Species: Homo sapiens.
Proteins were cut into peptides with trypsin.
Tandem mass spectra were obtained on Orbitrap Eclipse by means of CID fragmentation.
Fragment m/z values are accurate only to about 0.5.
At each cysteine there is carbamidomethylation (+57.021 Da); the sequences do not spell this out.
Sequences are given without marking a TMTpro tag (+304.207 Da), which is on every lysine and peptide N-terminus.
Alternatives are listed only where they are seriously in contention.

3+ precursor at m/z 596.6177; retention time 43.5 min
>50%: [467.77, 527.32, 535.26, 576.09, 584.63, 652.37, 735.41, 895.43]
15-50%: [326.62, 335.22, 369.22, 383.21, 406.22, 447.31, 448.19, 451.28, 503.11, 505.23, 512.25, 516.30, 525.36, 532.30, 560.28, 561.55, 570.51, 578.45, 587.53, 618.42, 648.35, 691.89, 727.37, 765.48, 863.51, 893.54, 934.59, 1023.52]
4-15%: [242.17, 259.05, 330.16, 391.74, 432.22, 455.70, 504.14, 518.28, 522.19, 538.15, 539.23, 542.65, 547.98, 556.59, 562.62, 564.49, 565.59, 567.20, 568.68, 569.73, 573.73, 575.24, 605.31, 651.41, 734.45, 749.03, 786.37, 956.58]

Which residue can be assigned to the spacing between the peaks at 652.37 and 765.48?
Gap 113.11: leucine or isoleucine (L/I), residue mass 113.08.

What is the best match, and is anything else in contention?
EAM(ox)IQCSLEACR (99%)

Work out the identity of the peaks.
335.22 is y2, 406.22 is y3, 535.26 is y4, 648.35 is y5, 735.41 is y6, 895.43 is y7, 1023.52 is y8, 512.25 is y8++, 652.37 is b3, 765.48 is b4, 893.54 is b5, 527.32 is b6++, 691.89 is b9++, 727.37 is b10++, 618.42 is b8-H2O++, 518.28 is y4-NH3 or b6-H2O++

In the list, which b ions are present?
b3, b4, b5, b6, b9 and b10.

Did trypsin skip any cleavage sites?
No, none.

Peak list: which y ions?
y2, y3, y4, y5, y6, y7 and y8.